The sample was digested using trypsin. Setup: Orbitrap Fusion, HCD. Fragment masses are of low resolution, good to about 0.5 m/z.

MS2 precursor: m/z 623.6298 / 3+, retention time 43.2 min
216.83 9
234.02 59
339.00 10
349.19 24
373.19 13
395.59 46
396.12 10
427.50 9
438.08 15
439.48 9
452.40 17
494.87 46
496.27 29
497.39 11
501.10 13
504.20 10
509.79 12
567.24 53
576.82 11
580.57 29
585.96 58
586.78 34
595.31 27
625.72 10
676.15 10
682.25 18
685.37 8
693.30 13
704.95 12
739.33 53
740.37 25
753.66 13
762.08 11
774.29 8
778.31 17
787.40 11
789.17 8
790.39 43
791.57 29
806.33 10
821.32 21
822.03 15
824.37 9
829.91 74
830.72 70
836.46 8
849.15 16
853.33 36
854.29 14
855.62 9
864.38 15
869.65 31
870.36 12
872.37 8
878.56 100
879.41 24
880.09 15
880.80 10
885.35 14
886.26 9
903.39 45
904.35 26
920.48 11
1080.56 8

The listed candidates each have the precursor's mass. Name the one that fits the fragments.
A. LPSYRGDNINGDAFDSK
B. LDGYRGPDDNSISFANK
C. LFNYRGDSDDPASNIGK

A, that is, LPSYRGDNINGDAFDSK. How many b and y ions does each candidate match? 16 for A, 6 for B and 2 for C.

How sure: almost certain
Peaks accounted for: {"y2": 234.02, "y3": 349.19, "b7^2": 395.59, "y8^2": 427.50, "b8^2": 452.40, "y4": 496.27, "y4 M+1": 497.39, "y5": 567.24, "y6": 682.25, "y13^2": 704.95, "y7": 739.33, "y7 M+1": 740.37, "y15^2": 829.91, "y8": 853.33, "y8 M+1": 854.29, "y16^2": 878.56, "b8-H2O": 885.35, "b8-H2O M+1": 886.26, "b8": 903.39, "b8 M+1": 904.35, "y10": 1080.56}